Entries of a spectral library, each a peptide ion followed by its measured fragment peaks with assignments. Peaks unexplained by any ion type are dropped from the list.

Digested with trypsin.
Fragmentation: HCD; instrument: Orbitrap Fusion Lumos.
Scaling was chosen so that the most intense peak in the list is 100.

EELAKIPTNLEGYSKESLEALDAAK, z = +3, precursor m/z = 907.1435
129.103   82 <y1-H2O>
130.087   14 <y1-NH3>
136.076   47 <Imm-Y>
147.113   26 <y1>
200.140   30 <y2-H2O>
201.124   17 <y2-NH3>
218.151   15 <y2>
231.098   24 <a2>
241.082   29 <b2-H2O>
259.093   100 <b2>
289.188   20 <y3>
313.151   17 <internal-PTN>
354.166   28 <b3-H2O>
371.193   16 <internal-ALDA>
372.177   26 <b3>
404.215   20 <y4>
426.237   13 <internal-IPTN>
443.215   15 <b4>
555.279   10 <internal-PTNLE>
588.337   16 <y6>
666.385   23 <b6-H2O>
684.395   33 <b6>
917.495   19 <y9>
1018.515   38 <y19++>
1046.541   20 <y10>
1174.637   12 <y11>
1261.667   21 <y12>
1481.748   20 <y14>
Match confidence: confident, 99%

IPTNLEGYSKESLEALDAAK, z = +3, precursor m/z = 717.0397
129.103   100 <y1-H2O>
130.087   25 <y1-NH3>
136.076   41 <Imm-Y>
147.113   44 <y1>
171.113   37 <internal-PT-CO>
183.149   31 <a2>
199.108   30 <internal-PT>
200.140   19 <y2-H2O>
201.124   18 <y2-NH3>
211.144   22 <b2>
216.098   29 <internal-TN>
216.135   29 <internal-SK>
218.150   39 <y2>
228.135   16 <internal-NL>
243.134   15 <internal-LE>
289.188   53 <y3>
295.140   21 <internal-PTN-H2O>
300.156   16 <internal-LEG>
313.151   44 <internal-PTN>
398.240   20 <a4>
404.215   35 <y4>
426.235   35 <b4>
517.298   23 <y5>
555.278   23 <internal-PTNLE>
588.336   47 <y6>
679.346   23 <y19+++>
679.680   35 <y19+++ isotope>
741.380   28 <y14++>
796.897   13 <y15-H2O++>
805.900   27 <y15++>
830.465   30 <y8>
862.449   21 <y16++>
917.495   73 <y9>
919.468   34 <y17++>
969.988   46 <y18++>
975.482   18 <b9>
1018.515   29 <y19++>
1028.528   13 <y10-H2O>
1046.540   69 <y10>
1174.634   18 <y11>
1261.666   27 <y12>
1481.751   21 <y14>
Match confidence: confident, 99%

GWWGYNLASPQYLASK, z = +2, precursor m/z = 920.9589
129.103   38 <y1-H2O>
136.076   37 <Imm-Y>
147.113   10 <y1>
159.092   100 <Imm-W>
185.093   6 <internal-SP>
200.140   9 <internal-NL-CO>
216.114   15 <a2>
226.119   24 <internal-PQ>
228.135   10 <internal-NL>
234.145   16 <y2>
244.108   37 <b2>
299.172   8 <internal-NLA>
305.182   21 <y3>
313.151   6 <internal-SPQ>
335.137   7 <internal-GYN>
389.182   25 <internal-PQY>
407.172   6 <internal-WGY>
418.267   18 <y4>
448.221   7 <internal-GYNL>
487.211   7 <b4>
502.268   10 <internal-PQYL>
521.216   7 <internal-WGYN>
573.305   9 <internal-PQYLA>
581.330   23 <y5>
660.337   15 <internal-PQYLAS>
806.441   63 <y7>
893.473   40 <y8>
964.510   38 <y9>
1077.592   13 <y10>
1191.641   16 <y11>
1354.706   6 <y12>
1411.720   15 <y13>
Match confidence: confident, 99%